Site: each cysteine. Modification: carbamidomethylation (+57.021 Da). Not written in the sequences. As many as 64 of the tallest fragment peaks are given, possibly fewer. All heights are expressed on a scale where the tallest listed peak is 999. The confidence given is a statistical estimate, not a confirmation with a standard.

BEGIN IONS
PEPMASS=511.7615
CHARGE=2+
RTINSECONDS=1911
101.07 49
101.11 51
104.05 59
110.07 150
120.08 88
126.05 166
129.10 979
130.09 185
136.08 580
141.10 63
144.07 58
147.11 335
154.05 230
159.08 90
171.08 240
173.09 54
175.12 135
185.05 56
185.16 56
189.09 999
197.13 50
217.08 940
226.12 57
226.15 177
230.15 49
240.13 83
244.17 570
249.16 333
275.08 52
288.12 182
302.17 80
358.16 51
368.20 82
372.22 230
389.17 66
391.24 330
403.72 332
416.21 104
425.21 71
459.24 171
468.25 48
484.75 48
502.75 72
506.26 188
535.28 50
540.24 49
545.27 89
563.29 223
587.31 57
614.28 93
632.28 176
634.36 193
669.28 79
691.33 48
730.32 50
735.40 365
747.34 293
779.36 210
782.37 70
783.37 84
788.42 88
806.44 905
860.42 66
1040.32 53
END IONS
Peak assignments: 147.11: y1 | 244.17: y2 | 391.24: y3 | 506.26: y4 | 634.36: y5 | 735.40: y6 | 368.20: y6²⁺ | 806.44: y7 | 403.72: y7²⁺ | 468.25: y8²⁺ | 217.08: b2 | 288.12: b3 | 389.17: b4 | 632.28: b6 | 779.36: b7 | 129.10: y1-H2O | 130.09: y1-NH3 | 226.15: y2-H2O | 788.42: y7-H2O | 459.24: y8-H2O²⁺ | 614.28: b6-H2O | 189.09: a2 | 502.75: p-H2O²⁺ | 173.09: int(AT) | 230.15: int(TK) | 416.21: int(ATKD) | 101.11: immonium K | 120.08: immonium F
Ranking:
  SEATKDFPK (99%)
Modifications: none; Formula: C45H71N11O16; Share of listed intensity explained: 66%; Bonds covered: 8 of 8; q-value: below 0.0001; Neutral mass: 1021.508 Da; Stretches of unproven order: none

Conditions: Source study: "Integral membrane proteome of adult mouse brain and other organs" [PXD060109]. Sample source (organism): Mus musculus. Protein cleavage by trypsin.